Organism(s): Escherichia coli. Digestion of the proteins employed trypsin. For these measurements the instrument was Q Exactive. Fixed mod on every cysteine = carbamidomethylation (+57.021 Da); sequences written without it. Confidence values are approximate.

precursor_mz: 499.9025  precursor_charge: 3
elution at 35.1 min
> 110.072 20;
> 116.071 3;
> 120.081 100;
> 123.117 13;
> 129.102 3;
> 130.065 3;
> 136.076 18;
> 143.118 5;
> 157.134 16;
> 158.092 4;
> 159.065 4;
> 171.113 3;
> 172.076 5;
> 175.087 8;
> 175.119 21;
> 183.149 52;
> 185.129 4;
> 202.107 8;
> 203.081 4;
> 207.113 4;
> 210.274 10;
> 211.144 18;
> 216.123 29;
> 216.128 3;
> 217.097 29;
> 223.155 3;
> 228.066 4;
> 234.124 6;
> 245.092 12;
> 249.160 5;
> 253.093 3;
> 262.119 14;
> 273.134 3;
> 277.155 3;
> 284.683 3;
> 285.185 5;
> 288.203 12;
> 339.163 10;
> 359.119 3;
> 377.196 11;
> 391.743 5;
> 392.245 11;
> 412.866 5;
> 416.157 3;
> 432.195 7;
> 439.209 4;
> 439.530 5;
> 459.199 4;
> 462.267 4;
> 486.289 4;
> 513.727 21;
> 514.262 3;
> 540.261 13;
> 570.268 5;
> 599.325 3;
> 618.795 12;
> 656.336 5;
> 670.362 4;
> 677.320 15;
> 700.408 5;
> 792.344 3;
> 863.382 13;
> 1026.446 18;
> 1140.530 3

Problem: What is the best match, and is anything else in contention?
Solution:
* FNPIYADHYAMR	99%

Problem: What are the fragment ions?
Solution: [(110.072, "imm(H)"), (120.081, "imm(F)"), (136.076, "imm(Y)"), (158.092, "y1-NH3"), (175.119, "y1"), (183.149, "int PI-CO"), (211.144, "int PI"), (234.124, "a2"), (245.092, "b2-NH3"), (249.160, "int IY-CO"), (253.093, "int DH"), (262.119, "b2"), (277.155, "int IY"), (339.163, "y5^2"), (377.196, "y3"), (412.866, "y10^3"), (416.157, "int DHY"), (432.195, "y7^2"), (513.727, "y8^2"), (540.261, "y4"), (570.268, "y9^2"), (618.795, "y10^2"), (677.320, "y5"), (792.344, "y6"), (863.382, "y7"), (1026.446, "y8")]